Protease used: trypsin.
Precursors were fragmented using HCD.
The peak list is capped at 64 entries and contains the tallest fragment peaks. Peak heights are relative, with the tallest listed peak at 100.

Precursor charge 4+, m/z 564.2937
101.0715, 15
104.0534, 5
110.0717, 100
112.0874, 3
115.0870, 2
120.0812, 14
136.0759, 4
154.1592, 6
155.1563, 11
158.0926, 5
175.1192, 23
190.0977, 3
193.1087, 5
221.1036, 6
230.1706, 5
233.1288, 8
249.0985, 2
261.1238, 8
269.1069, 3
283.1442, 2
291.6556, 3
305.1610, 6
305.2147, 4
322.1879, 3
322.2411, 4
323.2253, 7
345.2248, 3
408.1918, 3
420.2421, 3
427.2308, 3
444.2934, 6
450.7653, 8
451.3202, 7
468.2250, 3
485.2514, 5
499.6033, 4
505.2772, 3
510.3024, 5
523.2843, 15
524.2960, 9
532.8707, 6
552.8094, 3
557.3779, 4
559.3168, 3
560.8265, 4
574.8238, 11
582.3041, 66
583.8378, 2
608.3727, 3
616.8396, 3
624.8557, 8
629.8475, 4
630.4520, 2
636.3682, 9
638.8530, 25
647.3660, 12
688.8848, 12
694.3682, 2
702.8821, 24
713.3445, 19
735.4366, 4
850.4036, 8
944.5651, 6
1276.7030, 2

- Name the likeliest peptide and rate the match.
  (tmtpro)-DRPINFTQQHMPYFR - confident, 99%

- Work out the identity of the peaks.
  y1+ 175.1192, y2+ 322.1879, y3+ 485.2514, y4+ 582.3041, y4++ 291.6556, y5+ 713.3445, y6+ 850.4036, b1+ 420.2421, b5++ 450.7653, b6++ 524.2960, b7++ 574.8238, b8+ 1276.7030, b8++ 638.8530, b9++ 702.8821, y1-NH3+ 158.0926, y2-NH3+ 305.1610, y3-NH3+ 468.2250, y4-NH3++ 283.1442, b2-NH3+ 559.3168, b8-H2O++ 629.8475, b9-NH3++ 694.3682, PY-CO internal 233.1288, PY internal 261.1238, HM internal 269.1069, PYF internal 408.1918, imm(Q) 101.0715, imm(M) 104.0534, imm(H) 110.0717, imm(R-NH3) 112.0874, imm(F) 120.0812, imm(Y) 136.0759, tag ion 305.2147